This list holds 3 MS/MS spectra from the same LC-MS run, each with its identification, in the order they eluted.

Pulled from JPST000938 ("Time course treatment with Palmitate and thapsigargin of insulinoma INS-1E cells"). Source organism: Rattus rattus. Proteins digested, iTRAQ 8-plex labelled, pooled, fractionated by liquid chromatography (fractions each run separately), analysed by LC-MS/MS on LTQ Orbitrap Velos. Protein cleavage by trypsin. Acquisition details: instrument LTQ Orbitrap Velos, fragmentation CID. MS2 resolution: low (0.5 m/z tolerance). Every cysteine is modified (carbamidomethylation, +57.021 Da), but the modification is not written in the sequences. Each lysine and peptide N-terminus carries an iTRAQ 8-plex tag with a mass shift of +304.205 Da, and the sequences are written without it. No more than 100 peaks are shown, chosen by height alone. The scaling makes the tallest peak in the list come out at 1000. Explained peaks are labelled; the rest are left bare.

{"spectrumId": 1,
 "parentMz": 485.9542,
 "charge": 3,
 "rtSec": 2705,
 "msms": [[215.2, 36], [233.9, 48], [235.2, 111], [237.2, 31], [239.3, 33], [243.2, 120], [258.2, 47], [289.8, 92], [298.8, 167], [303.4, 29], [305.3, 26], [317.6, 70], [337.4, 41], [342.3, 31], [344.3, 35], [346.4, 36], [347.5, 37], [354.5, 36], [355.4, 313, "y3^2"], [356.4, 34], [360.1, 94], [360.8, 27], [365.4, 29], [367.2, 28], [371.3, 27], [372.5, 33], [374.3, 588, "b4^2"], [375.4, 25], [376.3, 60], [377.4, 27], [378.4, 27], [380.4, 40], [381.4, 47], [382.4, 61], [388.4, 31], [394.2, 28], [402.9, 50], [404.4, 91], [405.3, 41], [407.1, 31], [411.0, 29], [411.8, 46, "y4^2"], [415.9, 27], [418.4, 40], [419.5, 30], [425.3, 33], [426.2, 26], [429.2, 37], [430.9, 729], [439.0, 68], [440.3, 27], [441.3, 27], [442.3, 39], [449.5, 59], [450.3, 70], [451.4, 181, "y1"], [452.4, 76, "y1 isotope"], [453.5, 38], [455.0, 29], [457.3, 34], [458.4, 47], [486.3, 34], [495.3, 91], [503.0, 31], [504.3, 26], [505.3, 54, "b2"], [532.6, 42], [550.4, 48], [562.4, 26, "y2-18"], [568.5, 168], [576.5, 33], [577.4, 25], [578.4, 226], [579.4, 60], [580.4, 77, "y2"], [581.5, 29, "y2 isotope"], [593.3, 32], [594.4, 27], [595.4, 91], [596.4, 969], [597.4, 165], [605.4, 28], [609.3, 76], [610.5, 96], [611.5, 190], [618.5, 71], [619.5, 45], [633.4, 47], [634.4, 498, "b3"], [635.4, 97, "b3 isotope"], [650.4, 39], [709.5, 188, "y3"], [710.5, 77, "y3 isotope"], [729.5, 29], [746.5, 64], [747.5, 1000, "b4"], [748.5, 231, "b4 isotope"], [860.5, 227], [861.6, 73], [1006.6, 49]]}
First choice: SLEIEEK, highly likely, 85%
Theoretical neutral mass: 1454.8442 Da
Mass error: -2.3 ppm
Neutral mass: 1454.841 Da

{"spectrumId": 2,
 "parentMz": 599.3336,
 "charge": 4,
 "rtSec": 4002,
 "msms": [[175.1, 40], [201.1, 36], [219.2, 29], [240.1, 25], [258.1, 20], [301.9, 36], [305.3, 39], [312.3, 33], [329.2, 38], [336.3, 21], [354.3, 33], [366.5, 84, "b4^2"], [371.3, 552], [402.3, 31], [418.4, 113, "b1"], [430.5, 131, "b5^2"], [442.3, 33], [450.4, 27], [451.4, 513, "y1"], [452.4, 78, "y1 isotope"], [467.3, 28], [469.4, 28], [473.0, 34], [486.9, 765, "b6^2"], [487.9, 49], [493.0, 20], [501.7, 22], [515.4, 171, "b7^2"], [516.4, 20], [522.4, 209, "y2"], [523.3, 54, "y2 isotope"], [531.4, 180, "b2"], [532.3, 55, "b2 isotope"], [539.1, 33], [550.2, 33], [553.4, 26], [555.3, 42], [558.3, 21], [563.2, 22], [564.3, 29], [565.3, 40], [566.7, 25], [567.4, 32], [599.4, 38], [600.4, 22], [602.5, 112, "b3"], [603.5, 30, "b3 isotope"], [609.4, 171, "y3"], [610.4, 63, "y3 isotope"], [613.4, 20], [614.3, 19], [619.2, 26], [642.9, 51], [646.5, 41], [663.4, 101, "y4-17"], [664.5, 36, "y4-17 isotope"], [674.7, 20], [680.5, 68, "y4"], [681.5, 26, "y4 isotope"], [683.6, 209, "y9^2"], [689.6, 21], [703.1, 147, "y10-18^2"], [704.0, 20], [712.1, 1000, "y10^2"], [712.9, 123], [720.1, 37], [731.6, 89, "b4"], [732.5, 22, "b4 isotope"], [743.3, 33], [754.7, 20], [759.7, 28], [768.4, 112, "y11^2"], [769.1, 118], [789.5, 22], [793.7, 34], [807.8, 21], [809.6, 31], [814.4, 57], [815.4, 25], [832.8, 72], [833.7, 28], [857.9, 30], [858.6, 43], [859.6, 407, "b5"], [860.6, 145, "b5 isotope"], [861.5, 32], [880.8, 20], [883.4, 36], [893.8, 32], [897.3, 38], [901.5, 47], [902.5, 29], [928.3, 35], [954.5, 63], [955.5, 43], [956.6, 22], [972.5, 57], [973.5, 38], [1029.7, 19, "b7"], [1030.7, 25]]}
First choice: LLAEQLGFDFFEASAK, almost certain, 99%
Theoretical neutral mass: 2393.3092 Da
Mass error: -1.6 ppm
Protein match: Ras-related protein Rab-3B (Rab3b, Q63941)
Protein positions: 152-167
Neutral mass: 2393.305 Da

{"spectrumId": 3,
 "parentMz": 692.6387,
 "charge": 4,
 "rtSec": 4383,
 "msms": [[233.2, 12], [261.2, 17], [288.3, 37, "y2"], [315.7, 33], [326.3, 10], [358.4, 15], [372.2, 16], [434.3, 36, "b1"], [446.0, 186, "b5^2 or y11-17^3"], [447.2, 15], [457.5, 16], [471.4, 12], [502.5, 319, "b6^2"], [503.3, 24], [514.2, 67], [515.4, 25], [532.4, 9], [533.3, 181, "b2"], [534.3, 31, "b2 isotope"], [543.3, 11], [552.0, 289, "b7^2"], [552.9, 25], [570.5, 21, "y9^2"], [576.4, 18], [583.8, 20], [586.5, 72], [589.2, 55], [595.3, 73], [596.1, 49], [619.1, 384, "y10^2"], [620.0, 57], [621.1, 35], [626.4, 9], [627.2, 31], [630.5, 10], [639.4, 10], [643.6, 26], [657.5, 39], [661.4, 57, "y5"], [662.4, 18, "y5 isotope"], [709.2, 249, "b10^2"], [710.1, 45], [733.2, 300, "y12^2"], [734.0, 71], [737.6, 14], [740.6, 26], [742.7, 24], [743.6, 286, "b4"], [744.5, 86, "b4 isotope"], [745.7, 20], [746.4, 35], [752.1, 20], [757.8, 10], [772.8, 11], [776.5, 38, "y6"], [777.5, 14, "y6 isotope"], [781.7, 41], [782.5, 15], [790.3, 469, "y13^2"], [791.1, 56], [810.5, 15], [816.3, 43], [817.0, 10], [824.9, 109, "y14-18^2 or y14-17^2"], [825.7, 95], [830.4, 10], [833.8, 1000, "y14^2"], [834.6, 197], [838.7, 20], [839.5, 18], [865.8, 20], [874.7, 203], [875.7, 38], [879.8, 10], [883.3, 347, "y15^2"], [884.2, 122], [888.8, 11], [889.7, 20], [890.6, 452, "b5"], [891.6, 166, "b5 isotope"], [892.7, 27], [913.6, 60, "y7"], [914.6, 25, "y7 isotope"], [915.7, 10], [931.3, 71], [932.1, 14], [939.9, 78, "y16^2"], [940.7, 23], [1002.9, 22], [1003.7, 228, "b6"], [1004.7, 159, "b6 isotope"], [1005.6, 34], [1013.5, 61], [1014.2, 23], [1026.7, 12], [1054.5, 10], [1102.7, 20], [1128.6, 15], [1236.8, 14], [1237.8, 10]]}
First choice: EVPIFLVSNLDPLLHDFPELR, almost certain, 99%
Theoretical neutral mass: 2766.5263 Da
Mass error: -0.2 ppm
Protein match: Immunity-related GTPase family M protein (Irgm, Q6AYC2)
Protein positions: 227-247
Neutral mass: 2766.526 Da